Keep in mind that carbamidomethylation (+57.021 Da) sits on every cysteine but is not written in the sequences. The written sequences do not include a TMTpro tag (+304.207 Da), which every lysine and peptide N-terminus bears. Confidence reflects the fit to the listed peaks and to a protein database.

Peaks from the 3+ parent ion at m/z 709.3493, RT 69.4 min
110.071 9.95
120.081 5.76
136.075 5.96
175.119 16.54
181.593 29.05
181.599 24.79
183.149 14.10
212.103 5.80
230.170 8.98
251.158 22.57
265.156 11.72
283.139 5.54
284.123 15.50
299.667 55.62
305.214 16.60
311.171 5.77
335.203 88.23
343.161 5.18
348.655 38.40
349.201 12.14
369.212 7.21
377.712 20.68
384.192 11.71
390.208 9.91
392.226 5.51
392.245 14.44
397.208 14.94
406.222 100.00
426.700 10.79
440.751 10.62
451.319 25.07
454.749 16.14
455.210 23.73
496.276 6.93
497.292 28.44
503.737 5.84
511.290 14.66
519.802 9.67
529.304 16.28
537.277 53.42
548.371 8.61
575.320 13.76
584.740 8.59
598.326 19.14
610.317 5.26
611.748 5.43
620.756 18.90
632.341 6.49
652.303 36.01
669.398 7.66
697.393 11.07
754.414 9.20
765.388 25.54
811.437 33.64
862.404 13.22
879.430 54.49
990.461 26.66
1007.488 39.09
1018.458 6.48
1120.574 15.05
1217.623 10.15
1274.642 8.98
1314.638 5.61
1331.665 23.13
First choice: SHS(+79.97)VGGPLQNIDFSQR
Est. probability: 0.99
Not ruled out: none
Chemical formula: C82[13C]7H142N25[15N]2O31P
Organism: Mus musculus
Fragment annotation: 110.071 -> immonium H, 120.081 -> immonium F, 175.119 -> y1, 212.103 -> int(GGP), 265.156 -> b2 2+, 299.667 -> b3-H3PO4 2+, 305.214 -> whole tag, 311.171 -> int(VGGP), 343.161 -> int(NID), 348.655 -> b3 2+, 349.201 -> b4-H3PO4 2+, 377.712 -> b5-H3PO4 2+, 390.208 -> y3, 392.245 -> b1, 406.222 -> b6-H3PO4 2+, 426.700 -> b5 2+, 454.749 -> b7-H3PO4 2+, 455.210 -> b6 2+, 503.737 -> b7 2+, 511.290 -> b2-H2O, 529.304 -> b2, 537.277 -> y4, 575.320 -> b9-H3PO4 2+, 598.326 -> b3-H3PO4, 632.341 -> b10-H3PO4 2+, 652.303 -> y5, 697.393 -> b4-H3PO4, 754.414 -> b5-H3PO4, 765.388 -> y6, 811.437 -> b6-H3PO4, 862.404 -> y7-NH3, 879.430 -> y7, 990.461 -> y8-NH3, 1007.488 -> y8, 1120.574 -> y9, 1217.623 -> y10, 1274.642 -> y11, 1314.638 -> y12-NH3, 1331.665 -> y12

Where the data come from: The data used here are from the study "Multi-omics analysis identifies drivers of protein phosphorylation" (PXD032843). Organism of origin: Mus musculus. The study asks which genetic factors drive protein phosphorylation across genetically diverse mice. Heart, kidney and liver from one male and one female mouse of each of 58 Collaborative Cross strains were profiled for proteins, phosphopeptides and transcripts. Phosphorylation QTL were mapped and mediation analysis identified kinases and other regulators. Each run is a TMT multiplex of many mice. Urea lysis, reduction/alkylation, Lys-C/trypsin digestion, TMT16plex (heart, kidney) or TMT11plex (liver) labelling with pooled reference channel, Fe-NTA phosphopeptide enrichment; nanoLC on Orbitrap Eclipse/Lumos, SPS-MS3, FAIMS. Recorded for this sample: strain: Collaborative Cross strains (mixed in multiplex); material: heart; treatment: fasted 6 hours; extract: Fe-NTA phosphopeptide enrichment; multiplexed samples: male and female mice of 58 Collaborative Cross strains plus pooled reference. The peptides result from digestion with trypsin. Fragmentation technique: HCD.